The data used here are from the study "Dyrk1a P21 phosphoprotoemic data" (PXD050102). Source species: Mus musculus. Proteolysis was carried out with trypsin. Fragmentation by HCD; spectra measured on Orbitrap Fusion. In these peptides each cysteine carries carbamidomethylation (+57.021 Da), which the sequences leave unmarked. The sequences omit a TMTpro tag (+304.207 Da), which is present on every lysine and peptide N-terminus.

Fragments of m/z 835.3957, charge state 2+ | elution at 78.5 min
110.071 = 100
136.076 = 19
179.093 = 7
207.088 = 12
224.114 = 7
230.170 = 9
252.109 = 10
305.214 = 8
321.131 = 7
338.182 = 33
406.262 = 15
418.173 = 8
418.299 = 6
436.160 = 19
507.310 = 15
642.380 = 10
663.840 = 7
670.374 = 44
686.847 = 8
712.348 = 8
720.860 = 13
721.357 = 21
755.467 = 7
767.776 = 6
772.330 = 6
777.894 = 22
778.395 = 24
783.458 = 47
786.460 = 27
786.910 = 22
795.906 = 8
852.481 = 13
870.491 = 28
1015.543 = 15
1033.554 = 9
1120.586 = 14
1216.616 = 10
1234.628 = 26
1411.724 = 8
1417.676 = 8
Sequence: TTYISYSNHS(ph)I, probability 0.99
PTMs: phosphorylation on S10 | Chemical formula: C65[13C]7H110N15[15N]2O26P | Theoretical neutral mass: 1668.7721 Da | Explained intensity: 70% | Bonds covered: 8 of 10 | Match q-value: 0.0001 | Organism: Mus musculus
Fragment annotation:
imm H: 110.071
b4: 783.458
b3: 670.374
y3-H3PO4: 338.182
b5: 870.491
b8: 1234.628
b10-H3PO4++ 13C: 721.357
imm Y: 136.076
y3: 436.160
b1: 406.262
b2: 507.310
b6-H2O: 1015.543
b7: 1120.586
b10-H3PO4++: 720.860
b5-H2O: 852.481
a3: 642.380
NH internal: 252.109
b8-H2O: 1216.616
b6: 1033.554
whole tag: 305.214
a4: 755.467
NH-CO internal: 224.114